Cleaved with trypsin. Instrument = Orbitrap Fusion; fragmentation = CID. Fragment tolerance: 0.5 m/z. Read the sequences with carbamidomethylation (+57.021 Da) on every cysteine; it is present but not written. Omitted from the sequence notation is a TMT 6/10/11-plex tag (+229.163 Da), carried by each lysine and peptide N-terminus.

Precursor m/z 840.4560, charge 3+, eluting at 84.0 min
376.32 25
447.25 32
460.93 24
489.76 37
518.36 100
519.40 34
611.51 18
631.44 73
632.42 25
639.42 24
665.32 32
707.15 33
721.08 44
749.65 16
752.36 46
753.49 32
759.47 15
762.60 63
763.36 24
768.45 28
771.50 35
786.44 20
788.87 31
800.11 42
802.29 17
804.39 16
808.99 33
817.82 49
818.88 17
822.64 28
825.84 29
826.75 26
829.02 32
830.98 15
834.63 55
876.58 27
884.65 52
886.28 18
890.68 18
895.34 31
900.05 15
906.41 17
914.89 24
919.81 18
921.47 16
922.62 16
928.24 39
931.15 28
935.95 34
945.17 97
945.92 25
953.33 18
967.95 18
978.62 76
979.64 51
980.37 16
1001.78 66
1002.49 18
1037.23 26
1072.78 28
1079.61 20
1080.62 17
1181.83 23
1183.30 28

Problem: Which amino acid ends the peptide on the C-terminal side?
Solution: K, that is, lysine.

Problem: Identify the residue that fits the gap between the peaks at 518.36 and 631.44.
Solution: The gap amounts to 113.08; the matching residue is leucine or isoleucine (L/I) at residue mass 113.08.

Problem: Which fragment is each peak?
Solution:
mz,ion
376.32,y1
447.25,y2
460.93,b8^2+
489.76,y7^2+
518.36,y3
519.40,y3 13C
631.44,y4
632.42,y4 13C
639.42,b11^2+
665.32,b5
721.08,b12^2+
752.36,b6
768.45,y5
771.50,b13^2+
834.63,parent-H2O^3+
876.58,b15^2+
884.65,y14^2+
928.24,y15^2+
945.17,b16^2+
978.62,y7
979.64,y7 13C
1001.78,b17^2+
1037.23,b18^2+
1072.78,b19^2+
1079.61,y8
1080.62,y8 13C

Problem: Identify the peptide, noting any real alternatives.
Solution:
#1 GGSPHSPAWNGYTPLHIAAK: secure, 99%

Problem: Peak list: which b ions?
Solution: b5, b6, b8, b11, b12, b13, b15, b16, b17, b18 and b19.

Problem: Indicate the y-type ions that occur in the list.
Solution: y1, y2, y3, y4, y5, y7, y8, y14 and y15.

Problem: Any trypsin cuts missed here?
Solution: Count: 0.